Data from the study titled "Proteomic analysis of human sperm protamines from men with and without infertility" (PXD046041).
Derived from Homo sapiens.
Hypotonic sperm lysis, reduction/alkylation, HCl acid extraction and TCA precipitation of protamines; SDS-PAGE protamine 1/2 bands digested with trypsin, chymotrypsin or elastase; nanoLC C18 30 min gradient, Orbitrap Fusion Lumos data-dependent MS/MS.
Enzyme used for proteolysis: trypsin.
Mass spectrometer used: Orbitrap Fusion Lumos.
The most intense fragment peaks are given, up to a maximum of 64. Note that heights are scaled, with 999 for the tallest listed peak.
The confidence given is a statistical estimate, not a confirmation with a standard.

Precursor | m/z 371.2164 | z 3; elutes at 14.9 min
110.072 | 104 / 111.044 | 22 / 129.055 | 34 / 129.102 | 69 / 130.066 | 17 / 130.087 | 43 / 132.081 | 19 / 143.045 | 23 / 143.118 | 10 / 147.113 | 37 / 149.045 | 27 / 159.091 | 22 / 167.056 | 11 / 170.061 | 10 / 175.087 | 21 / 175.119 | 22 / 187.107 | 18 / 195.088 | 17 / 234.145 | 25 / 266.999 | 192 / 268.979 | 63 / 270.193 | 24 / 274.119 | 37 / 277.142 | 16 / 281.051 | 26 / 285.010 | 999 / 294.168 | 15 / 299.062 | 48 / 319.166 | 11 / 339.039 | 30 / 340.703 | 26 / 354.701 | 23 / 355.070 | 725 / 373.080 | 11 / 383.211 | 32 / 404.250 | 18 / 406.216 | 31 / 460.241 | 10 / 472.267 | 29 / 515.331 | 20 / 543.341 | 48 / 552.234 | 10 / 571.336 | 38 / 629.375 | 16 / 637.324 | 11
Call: RLW(+15.99)VHGLSK - toss-up
Interpreted peaks:
m/z 110.072: imm(H)
m/z 129.102: y1-H2O
m/z 130.087: y1-NH3
m/z 147.113: y1
m/z 159.091: imm(W)
m/z 234.145: y2
m/z 270.193: b2
m/z 354.701: b5 2+
m/z 383.211: b6 2+
m/z 404.250: y4
m/z 472.267: b3
m/z 543.341: a4
m/z 571.336: b4